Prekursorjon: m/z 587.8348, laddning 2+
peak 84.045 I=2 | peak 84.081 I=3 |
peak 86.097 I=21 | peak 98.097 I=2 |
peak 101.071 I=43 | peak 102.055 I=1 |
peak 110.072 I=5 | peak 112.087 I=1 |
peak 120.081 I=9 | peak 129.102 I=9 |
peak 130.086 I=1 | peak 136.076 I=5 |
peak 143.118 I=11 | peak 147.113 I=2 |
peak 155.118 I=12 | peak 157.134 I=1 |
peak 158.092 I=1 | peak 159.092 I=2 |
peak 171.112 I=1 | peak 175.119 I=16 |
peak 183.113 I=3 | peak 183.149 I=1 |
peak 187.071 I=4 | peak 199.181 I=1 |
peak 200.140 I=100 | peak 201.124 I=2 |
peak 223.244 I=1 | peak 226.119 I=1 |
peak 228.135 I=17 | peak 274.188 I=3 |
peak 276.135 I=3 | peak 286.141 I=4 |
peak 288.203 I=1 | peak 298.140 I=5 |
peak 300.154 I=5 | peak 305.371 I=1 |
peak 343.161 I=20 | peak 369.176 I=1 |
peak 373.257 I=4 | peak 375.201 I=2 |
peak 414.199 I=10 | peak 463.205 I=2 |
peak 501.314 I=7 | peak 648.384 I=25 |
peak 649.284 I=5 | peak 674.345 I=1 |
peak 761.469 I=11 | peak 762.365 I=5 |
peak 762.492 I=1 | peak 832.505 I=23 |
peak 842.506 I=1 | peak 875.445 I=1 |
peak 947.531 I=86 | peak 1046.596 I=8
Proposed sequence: (+57.02)-AVDAIFQVVR (prob. 0.85); or another sequence or form (prob. 0.15)
Modified residues: carbamidomethylation on the N-terminus | Error: +3.8 ppm | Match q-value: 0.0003 | Stretches of unproven order: none
Fragment matches:
  175.12 y1
  274.19 y2
  373.26 y3
  501.31 y4
  648.38 y5
  761.47 y6
  832.51 y7
  947.53 y8
  1046.60 y9
  228.14 b2
  343.16 b3
  414.20 b4
  158.09 y1-NH3
  101.07 a1
  200.14 a2
  187.07 internal DA
  276.14 internal FQ
  286.14 internal VDA
  300.15 internal DAI
  375.20 internal FQV
  84.05 immonium Q-NH3
  86.10 immonium L/I
  112.09 immonium R-NH3
  120.08 immonium F

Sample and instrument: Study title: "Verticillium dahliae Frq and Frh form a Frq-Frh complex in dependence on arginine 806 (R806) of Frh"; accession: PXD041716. Sample species: Verticillium dahliae JR2. Sample details: strain: JR2; material: mycelium; medium: simulated xylem medium; time: 2 days; extract: GFP pull-down eluate. Cleaved with trypsin. Instrument: Q Exactive HF. Charge deconvolution was applied to those fragments whose charge was readable.